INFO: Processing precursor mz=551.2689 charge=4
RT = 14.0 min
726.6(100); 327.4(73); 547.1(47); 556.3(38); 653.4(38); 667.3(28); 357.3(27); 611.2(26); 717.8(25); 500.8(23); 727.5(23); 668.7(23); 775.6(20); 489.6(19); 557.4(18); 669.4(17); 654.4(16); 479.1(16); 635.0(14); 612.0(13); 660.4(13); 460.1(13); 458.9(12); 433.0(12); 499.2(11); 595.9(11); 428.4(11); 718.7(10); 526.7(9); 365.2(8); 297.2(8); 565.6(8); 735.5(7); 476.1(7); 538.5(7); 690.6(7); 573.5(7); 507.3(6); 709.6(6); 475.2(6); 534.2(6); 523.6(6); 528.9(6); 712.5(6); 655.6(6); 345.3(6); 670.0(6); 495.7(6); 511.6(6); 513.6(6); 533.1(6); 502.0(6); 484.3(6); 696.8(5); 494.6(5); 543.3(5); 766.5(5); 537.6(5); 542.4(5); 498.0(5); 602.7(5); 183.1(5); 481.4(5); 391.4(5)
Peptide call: RRKPDQT[Phospho]LDEDDPGAAPLK
How sure: favoured
Observed mass: 2201.046 Da
Fragment matches:
  726.6 b12-H3PO4^2 or y14-H3PO4^2
  327.4 b5^2 or y7^2
  556.3 y6
  653.4 y7 or b5
  357.3 y3
  717.8 b11^2
  775.6 y14^2 or b12^2
  489.6 b8-H3PO4^2
  557.4 y6 isotope
  479.1 b11^3
  660.4 b10^2
  433.0 b7-H3PO4^2
  499.2 y5
  595.9 b9^2
  428.4 y4

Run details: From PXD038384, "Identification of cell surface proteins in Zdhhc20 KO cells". The sample was sourced from Mus musculus. Recorded for this sample: material: pancreatic cancer cells; genotype: wild type (parental); extract: cell surface biotinylation enrichment. The proteins had been digested by trypsin. Fragmentation by HCD; spectra measured on Orbitrap Fusion Lumos. Fragment m/z values are accurate only to about 0.5.